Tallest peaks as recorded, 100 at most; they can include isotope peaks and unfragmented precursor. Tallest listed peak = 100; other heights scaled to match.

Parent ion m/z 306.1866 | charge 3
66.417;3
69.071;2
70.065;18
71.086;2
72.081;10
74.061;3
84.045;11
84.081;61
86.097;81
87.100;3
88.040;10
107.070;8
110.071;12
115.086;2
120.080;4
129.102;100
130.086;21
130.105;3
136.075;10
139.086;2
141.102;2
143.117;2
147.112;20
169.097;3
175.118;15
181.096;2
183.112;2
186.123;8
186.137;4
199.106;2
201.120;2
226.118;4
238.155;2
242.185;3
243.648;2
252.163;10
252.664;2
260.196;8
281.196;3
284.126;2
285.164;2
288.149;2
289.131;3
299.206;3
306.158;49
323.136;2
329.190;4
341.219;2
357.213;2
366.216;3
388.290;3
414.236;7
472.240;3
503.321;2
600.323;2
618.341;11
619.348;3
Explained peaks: 147.112 (y1 +K) | 74.061 (y1^2+) | 260.196 (y2 +I) | 388.290 (y3 +K) | 503.321 (y4 +D) | 252.163 (y4^2+) | 618.341 (y5 +D) | 366.216 (y6^2+ +L) | 186.123 (b2 +GK) | 299.206 (b3 +L) | 414.236 (b4 +D) | 129.102 (y1-H2O) | 130.086 (y1-NH3) | 242.185 (y2-H2O) | 186.137 (y3-NH3^2+) | 243.648 (y4-NH3^2+) | 600.323 (y5-H2O) | 357.213 (y6-H2O^2+) | 169.097 (b2-NH3) | 281.196 (b3-H2O) | 141.102 (b3-H2O^2+) | 199.106 (b4-NH3^2+) | 472.240 (internal KLDD) | 84.081 (immonium K-NH3) | 86.097 (immonium L/I) | 88.040 (immonium D) | 87.100 (immonium L/I M+1) | 130.105 (y1-H2O M+1) | 252.664 (y4^2+ M+1) | 619.348 (y5 M+1)
Peptide candidates:
1. GKLDDKIK, high, 99%
Modified residues: none | Chemical formula: C40H73N11O13 | Calculated monoisotopic mass: 915.5389 Da | Matched intensity: 68% | Cleavages seen: 6 of 7 | Protein match: Isopentenyl-diphosphate delta-isomerase (IDI1, P15496) | Location: 153-160 | Measured neutral mass: 915.538 Da | Residues whose order the peaks leave open: G1-K2

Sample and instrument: Sample origin: Saccharomyces cerevisiae. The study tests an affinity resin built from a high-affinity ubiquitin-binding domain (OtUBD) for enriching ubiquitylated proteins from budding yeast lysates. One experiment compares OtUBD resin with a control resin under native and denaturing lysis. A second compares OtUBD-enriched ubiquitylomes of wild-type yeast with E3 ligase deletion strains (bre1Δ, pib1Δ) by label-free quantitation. The sample: material: whole cell lysate, affinity pulldown eluate; medium: YPD; time: mid-exponential phase. The protease here was trypsin. The peptides were measured on Q Exactive.